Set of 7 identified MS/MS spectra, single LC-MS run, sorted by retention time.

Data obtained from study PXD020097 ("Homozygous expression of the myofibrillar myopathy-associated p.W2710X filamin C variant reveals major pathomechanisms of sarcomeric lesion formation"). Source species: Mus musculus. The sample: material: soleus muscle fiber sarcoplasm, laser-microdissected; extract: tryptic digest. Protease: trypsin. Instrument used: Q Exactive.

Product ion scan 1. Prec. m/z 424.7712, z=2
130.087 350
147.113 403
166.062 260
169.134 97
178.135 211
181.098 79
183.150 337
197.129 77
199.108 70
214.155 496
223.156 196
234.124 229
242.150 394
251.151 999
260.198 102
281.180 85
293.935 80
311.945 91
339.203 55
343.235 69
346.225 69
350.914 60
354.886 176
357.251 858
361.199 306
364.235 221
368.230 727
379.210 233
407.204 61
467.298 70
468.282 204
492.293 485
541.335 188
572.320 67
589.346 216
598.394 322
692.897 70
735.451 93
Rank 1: LHLQPIK - confident
Molecular formula: C40H69N11O9 | Calculated mass: 847.5280 Da | Precursor error: -0.1 ppm | Share of listed intensity explained: 72% | Neutral mass: 847.528 Da
Peak identities: 130.087 (y1-17) | 147.113 (y1) | 214.155 (int(LQ-28)) | 223.156 (a2) | 242.150 (int(LQ)) | 251.151 (b2) | 260.198 (y2) | 339.203 (int(LQP)) | 346.225 (b3-18) | 357.251 (y3) | 364.235 (b3) | 368.230 (y6^2+) | 379.210 (int(HLQ)) | 467.298 (y4-18) | 468.282 (y4-17) | 492.293 (b4) | 572.320 (b5-17) | 589.346 (b5) | 598.394 (y5) | 735.451 (y6)

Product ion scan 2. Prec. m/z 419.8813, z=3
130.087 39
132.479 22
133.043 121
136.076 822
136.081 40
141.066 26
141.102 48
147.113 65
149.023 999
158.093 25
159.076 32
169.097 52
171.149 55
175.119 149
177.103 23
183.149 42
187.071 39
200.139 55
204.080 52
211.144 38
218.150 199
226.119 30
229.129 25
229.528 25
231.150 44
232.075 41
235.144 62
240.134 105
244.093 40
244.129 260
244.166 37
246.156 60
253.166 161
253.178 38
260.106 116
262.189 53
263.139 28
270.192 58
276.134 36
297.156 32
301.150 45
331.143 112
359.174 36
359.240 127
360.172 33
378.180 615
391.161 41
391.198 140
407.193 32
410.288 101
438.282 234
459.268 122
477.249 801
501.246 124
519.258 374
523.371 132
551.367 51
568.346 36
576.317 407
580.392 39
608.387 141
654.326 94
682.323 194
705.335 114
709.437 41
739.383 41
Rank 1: KDAGFYVVC[Carbamidomethyl]AK - confident
Molecular formula: C57H88N14O16S | Calculated mass: 1256.6223 Da | Precursor error: -0.2 ppm | Share of listed intensity explained: 60% | Neutral mass: 1256.622 Da
Peak identities: 130.087 (y1-17) | 133.043 (immonium C(cam)) | 136.076 (immonium Y) | 147.113 (y1) | 159.076 (int(DA-28)) | 187.071 (int(DA)) | 200.139 (y2-18) | 204.080 (int(C[Carbamidomethyl]A-28)) | 218.150 (y2) | 226.119 (b2-18) | 232.075 (int(C[Carbamidomethyl]A)) | 235.144 (int(YV-28)) | 244.093 (int(DAG)) | 244.129 (b2) | 260.106 (int(VC[Carbamidomethyl])) | 263.139 (int(YV)) | 276.134 (int(AGF)) | 297.156 (b3-18) | 331.143 (int(VC[Carbamidomethyl]A)) | 359.174 (int(VVC[Carbamidomethyl])) | 360.172 (y3-18) | 378.180 (y3) | 391.161 (int(DAGF)) | 391.198 (b7^2+) | 477.249 (y4) | 501.246 (b5-18) | 519.258 (b5) | 576.317 (y5) | 654.326 (a6) | 682.323 (b6) | 739.383 (y6)
Further peaks fit a co-eluting peptide: LRPALGEC[Carbamidomethyl]LAR (3+), giving 175.119 (y1) | 246.156 (y2) | 270.192 (b2) | 359.240 (y3) | 438.282 (b4) | 551.367 (b5) | 608.387 (b6) | 705.335 (y6)

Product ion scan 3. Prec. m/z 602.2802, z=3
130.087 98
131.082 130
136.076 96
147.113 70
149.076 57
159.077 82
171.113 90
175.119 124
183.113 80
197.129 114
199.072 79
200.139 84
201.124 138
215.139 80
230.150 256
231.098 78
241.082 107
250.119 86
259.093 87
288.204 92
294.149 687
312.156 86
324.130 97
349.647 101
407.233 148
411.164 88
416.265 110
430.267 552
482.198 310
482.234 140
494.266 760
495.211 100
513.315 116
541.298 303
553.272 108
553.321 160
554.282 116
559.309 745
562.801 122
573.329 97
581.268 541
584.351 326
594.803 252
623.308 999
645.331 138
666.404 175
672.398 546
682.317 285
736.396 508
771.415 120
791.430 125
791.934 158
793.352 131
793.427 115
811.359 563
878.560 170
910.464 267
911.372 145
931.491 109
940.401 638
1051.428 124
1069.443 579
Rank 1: ASGEHVTEEEIESLM[Oxidation]K - confident
Molecular formula: C74H121N19O31S | Calculated mass: 1803.8197 Da | Precursor error: -0.5 ppm | Share of listed intensity explained: 69% | Neutral mass: 1803.819 Da
Peak identities: 130.087 (y1-17) | 131.082 (a2) | 147.113 (y1) | 159.077 (b2) | 183.113 (int(VT-18)) | 201.124 (int(VT)) | 230.150 (y2-64) | 231.098 (int(TE)) | 241.082 (int(EE-18)) | 259.093 (int(EE)) | 294.149 (y2) | 312.156 (y5^2+) | 324.130 (int(GEH)) | 407.233 (y3) | 411.164 (int(SGEH)) | 430.267 (y4-64) | 482.198 (b5) | 494.266 (y4) | 553.272 (a6) | 559.309 (y5-64) | 581.268 (b6) | 623.308 (y5) | 672.398 (y6-64) | 682.317 (b7) | 736.396 (y6) | 793.352 (b8-18) | 811.359 (b8) | 940.401 (b9) | 1051.428 (b10-18) | 1069.443 (b10)

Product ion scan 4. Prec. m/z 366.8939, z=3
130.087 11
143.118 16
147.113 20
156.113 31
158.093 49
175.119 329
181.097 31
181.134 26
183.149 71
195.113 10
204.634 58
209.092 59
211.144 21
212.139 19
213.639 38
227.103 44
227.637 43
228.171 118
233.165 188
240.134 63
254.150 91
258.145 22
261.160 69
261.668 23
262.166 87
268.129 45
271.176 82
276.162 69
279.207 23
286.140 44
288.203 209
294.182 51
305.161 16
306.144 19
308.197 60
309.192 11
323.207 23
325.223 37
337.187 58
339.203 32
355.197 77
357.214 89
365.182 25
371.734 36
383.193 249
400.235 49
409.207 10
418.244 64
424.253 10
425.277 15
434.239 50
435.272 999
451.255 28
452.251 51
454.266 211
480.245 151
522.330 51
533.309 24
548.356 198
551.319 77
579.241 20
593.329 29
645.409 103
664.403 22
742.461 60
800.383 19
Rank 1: VKEPPIFIR - confident
Molecular formula: C53H87N13O12 | Calculated mass: 1097.6597 Da | Precursor error: +0.1 ppm | Share of listed intensity explained: 71% | Neutral mass: 1097.660 Da
Peak identities: 158.093 (y1-17) | 175.119 (y1) | 195.113 (int(PP)) | 209.092 (int(EP-18)) | 211.144 (b2-17) | 227.103 (int(EP)) | 227.637 (b4^2+) | 228.171 (b2) | 233.165 (int(IF-28)) | 240.134 (int(KE-18)) | 258.145 (int(KE)) | 261.160 (int(IF)) | 271.176 (y2-17) | 276.162 (b5^2+) | 288.203 (y2) | 308.197 (int(PPI)) | 323.207 (y5^2+) | 337.187 (int(KEP-18)) | 339.203 (b3-18) | 355.197 (int(KEP)) | 357.214 (b3) | 371.734 (y6^2+) | 418.244 (y3-17) | 435.272 (y3) | 452.251 (int(KEPP)) | 454.266 (b4) | 533.309 (b5-18) | 548.356 (y4) | 551.319 (b5) | 645.409 (y5) | 664.403 (b6) | 742.461 (y6)

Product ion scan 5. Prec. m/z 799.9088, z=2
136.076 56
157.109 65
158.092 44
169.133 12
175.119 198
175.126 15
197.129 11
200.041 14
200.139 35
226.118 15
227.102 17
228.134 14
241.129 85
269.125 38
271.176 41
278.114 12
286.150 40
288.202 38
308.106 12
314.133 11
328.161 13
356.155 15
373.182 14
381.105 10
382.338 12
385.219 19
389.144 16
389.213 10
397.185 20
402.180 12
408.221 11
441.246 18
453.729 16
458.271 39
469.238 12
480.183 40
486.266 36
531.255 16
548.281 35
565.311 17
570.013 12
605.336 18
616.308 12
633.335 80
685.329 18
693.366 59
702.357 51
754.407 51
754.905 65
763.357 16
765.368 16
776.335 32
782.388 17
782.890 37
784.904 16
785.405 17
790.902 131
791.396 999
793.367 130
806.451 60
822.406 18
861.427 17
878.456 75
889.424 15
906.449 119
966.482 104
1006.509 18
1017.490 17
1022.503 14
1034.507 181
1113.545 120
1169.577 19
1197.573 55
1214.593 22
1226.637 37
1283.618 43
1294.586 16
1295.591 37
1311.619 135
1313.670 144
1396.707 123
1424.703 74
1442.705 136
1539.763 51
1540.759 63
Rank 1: RESIFC[Carbamidomethyl]IQYNIR - confident
Molecular formula: C70H111N21O20S | Calculated mass: 1597.8035 Da | Precursor error: -0.3 ppm | Share of listed intensity explained: 82% | Neutral mass: 1597.803 Da
Peak identities: 136.076 (immonium Y) | 157.109 (y1-18) | 158.092 (y1-17) | 175.119 (y1) | 200.139 (int(NI-28)) | 228.134 (int(NI)) | 269.125 (b2-17) | 271.176 (y2-17) | 278.114 (int(YN)) | 286.150 (b2) | 288.202 (y2) | 308.106 (int(FC[Carbamidomethyl])) | 356.155 (b3-17) | 373.182 (b3) | 385.219 (y3-17) | 397.185 (b6^2+) | 402.180 (int(C[Carbamidomethyl]IQ)) | 453.729 (b7^2+) | 458.271 (a4) | 469.238 (b4-17) | 486.266 (b4) | 548.281 (y4-17) | 565.311 (y4) | 605.336 (a5) | 616.308 (b5-17) | 633.335 (b5) | 693.366 (y5) | 765.368 (a6) | 776.335 (b6-17) | 790.902 (precursor-18^2+) | 791.396 (precursor-17^2+) | 793.367 (b6) | 806.451 (y6) | 878.456 (a7) | 889.424 (b7-17) | 906.449 (b7) | 966.482 (y7) | 1006.509 (a8) | 1017.490 (b8-17) | 1034.507 (b8) | 1113.545 (y8) | 1169.577 (a9) | 1197.573 (b9) | 1226.637 (y9) | 1283.618 (a10) | 1294.586 (b10-17) | 1311.619 (b10) | 1313.670 (y10) | 1396.707 (a11) | 1424.703 (b11) | 1442.705 (y11)

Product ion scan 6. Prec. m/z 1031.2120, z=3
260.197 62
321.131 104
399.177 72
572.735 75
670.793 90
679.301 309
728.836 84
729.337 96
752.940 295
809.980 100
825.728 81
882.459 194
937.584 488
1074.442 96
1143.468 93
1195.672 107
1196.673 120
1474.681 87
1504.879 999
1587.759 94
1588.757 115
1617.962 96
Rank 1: NFHGQC[Carbamidomethyl]SATASLTVLPLVEEPPREVVLK - fairly confident
Molecular formula: C137H223N37O42S | Calculated mass: 3090.6172 Da | Precursor error: -1.0 ppm | Share of listed intensity explained: 85% | Neutral mass: 3090.614 Da
Peak identities: 260.197 (y2) | 399.177 (b3) | 572.735 (b11-17^2+) | 679.301 (b13-18^2+) | 728.836 (b14-18^2+) | 729.337 (b14-17^2+) | 752.940 (y13^2+) | 937.584 (y8) | 1074.442 (b10) | 1143.468 (b11-18) | 1195.672 (y10) | 1196.673 (y10 M+1) | 1474.681 (b14) | 1504.879 (y13) | 1587.759 (b15) | 1588.757 (b15 M+1) | 1617.962 (y14)

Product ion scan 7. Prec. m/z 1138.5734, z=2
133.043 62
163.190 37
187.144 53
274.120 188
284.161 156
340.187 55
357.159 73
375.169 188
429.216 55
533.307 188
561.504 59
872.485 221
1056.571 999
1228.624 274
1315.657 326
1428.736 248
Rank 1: TLC[Carbamidomethyl]LTC[Carbamidomethyl]VISGDPSPEISWLK - fairly confident
Molecular formula: C100H162N24O32S2 | Calculated mass: 2275.1228 Da | Precursor error: +4.1 ppm | Share of listed intensity explained: 90% | Neutral mass: 2275.132 Da
Peak identities: 133.043 (immonium C(cam)) | 187.144 (a2) | 274.120 (int(LC[Carbamidomethyl])) | 340.187 (int(PEI)) | 357.159 (b3-18) | 375.169 (b3) | 533.307 (y4) | 872.485 (y7) | 1056.571 (y9) | 1228.624 (y11) | 1315.657 (y12) | 1428.736 (y13)